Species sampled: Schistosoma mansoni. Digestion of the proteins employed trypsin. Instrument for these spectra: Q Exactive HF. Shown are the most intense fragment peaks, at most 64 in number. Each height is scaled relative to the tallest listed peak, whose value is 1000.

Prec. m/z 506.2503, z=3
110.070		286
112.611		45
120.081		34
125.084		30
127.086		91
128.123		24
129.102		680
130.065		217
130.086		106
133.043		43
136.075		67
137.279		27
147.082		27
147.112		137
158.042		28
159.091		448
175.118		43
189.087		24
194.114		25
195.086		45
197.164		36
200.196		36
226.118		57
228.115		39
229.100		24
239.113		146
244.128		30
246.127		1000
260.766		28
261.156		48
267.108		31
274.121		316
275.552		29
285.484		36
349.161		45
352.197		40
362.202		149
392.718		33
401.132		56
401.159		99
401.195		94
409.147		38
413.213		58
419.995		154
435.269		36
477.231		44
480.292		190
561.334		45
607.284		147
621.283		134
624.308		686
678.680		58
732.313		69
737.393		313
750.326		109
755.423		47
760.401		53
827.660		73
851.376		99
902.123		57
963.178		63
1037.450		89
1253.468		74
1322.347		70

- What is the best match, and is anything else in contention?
  1. KITHWTEGSDTNK	99%

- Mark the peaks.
  110.070 [immonium H]; 129.102 [y1-H2O]; 130.086 [y1-NH3]; 147.112 [y1]; 159.091 [immonium W]; 244.128 [y2-NH3]; 261.156 [y2]; 274.121 [y5-NH3++]; 352.197 [internal ITH]; 362.202 [y3]; 477.231 [y4]; 480.292 [b4]; 621.283 [y6]; 732.313 [y7-H2O]; 750.326 [y7]; 851.376 [y8]; 1037.450 [y9]

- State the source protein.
  Adducin related protein (G4V7X9), residues 516 to 528.

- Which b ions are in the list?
  b4.